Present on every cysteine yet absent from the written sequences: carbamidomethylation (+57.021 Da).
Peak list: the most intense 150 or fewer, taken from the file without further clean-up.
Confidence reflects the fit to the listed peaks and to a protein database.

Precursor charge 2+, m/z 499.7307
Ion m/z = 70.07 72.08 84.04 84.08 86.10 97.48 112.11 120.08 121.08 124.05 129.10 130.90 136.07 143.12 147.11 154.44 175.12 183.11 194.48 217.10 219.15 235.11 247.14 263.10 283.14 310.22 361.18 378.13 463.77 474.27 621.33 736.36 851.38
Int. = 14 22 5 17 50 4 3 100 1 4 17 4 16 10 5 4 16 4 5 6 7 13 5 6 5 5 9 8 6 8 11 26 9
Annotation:
y1 +R 175.12
y3 +AD 361.18
y4 +L 474.27
y5 +F 621.33
y6 +D 736.36
y7 +D 851.38
b2 +FD 263.10
b3 +D 378.13
a2 235.11
imm(L/I) 86.10
imm(F) 120.08
imm(F)+i 121.08
Ranking:
- FDDFLADR: confident, 99%
Modified residues: none | Elemental formula: C45H63N11O15 | Monoisotopic mass: 997.4505 Da | Bond coverage: 6 of 7 | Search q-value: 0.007 | Residues whose order the peaks leave open: A6-D7

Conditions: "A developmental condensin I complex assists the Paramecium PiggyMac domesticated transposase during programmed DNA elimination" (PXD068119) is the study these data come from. Species sampled: Paramecium tetraurelia. The proteins were cleaved with trypsin. MS instrument: timsTOF Pro 2.